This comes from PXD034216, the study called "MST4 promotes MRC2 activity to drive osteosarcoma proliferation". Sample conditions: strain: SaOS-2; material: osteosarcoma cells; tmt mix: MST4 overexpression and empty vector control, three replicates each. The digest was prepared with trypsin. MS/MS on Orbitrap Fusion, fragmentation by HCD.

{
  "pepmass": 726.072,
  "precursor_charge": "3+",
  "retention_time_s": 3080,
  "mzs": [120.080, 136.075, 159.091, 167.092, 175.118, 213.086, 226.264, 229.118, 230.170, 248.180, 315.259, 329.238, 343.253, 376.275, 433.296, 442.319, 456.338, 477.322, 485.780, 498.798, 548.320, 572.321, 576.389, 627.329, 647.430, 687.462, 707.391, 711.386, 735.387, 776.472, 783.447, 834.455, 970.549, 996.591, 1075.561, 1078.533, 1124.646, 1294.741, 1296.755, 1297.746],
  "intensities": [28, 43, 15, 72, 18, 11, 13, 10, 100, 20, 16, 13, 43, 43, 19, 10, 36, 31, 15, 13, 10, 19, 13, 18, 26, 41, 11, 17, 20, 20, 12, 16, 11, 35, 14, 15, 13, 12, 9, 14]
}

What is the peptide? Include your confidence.
(+229.16)-NLDYVATSIH(+57.02)EAVTK(+229.16) [highly likely]

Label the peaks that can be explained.
376.275 is y1+ +K(+229.16); 477.322 is y2+ +T; 576.389 is y3+ +V; 647.430 is y4+ +A; 776.472 is y5+ +E; 970.549 is y6+ +H(+57.02); 485.780 is y6++; 572.321 is b3+ +(+229.16)-NLD; 735.387 is b4+ +Y; 834.455 is b5+ +V; 1075.561 is b8-H2O+; 707.391 is a4+; 136.075 is Y immonium; 230.170 is intact tag

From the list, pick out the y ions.
y1, y2, y3, y4, y5 and y6.

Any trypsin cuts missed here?
No.

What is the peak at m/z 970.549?
The peak at m/z 970.549 is y6+: the last 6 residues (HEAVTK), charge 1+.

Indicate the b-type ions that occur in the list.
b3, b4 and b5.